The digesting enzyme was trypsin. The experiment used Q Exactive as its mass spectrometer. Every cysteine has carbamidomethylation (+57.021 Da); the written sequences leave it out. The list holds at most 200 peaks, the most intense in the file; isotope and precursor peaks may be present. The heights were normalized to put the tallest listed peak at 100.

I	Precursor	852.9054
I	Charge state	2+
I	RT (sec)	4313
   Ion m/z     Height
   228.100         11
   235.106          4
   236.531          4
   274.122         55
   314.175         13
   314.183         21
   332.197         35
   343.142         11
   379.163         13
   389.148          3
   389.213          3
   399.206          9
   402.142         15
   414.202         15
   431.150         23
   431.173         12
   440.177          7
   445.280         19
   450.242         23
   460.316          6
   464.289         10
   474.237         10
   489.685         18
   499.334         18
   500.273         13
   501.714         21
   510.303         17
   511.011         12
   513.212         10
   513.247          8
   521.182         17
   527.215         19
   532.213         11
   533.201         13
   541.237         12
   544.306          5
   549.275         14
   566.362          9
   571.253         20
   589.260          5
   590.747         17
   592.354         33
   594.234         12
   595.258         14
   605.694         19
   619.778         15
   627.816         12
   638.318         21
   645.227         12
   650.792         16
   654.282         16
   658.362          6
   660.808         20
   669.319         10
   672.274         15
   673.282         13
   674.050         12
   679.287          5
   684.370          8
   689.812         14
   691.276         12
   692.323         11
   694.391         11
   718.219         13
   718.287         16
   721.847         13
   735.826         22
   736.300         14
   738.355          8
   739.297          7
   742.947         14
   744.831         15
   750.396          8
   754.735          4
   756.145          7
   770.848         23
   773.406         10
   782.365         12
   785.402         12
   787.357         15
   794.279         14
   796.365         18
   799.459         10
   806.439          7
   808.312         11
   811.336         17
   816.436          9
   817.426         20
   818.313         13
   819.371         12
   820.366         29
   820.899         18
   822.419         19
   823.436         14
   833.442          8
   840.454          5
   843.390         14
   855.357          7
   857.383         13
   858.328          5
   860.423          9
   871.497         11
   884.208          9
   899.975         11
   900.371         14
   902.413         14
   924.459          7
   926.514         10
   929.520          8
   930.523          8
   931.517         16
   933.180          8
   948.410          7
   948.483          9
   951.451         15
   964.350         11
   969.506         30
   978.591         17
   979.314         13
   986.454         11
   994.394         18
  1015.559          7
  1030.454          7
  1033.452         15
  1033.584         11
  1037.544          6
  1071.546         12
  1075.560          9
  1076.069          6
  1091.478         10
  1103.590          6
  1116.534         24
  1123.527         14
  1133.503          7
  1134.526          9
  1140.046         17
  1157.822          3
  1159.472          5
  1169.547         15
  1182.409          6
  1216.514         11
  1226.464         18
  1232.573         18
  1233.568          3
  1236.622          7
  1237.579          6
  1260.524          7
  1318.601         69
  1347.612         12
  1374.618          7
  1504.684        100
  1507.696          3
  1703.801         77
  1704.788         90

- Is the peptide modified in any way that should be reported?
  Yes, oxidation on M6.

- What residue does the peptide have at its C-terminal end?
  Lysine [K].

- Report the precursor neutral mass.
  Neutral mass = 2 × (m/z − 1.00728) = 1703.796 Da.

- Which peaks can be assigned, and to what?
  332.197	y3 +ANK
445.280	y4 +L
592.354	y5 +F
969.506	y8 +FET
1116.534	y9 +M[Oxidation]
1318.601	y11 +SD
1504.684	y12 +W
796.365	y13++ +S
474.237	b4
589.260	b5 +D
736.300	b6 +M[Oxidation]
1260.524	b10
314.183	y3-H2O
650.792	y11-H2O++
787.357	y13-H2O++
571.253	b5-H2O
718.287	b6-H2O
819.371	b7-CH4SO
948.410	b8-CH4SO
994.394	b8-H2O
389.148	internal WSD

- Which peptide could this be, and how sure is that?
  LSWSDM[Oxidation]FETFLANK
Reliability: high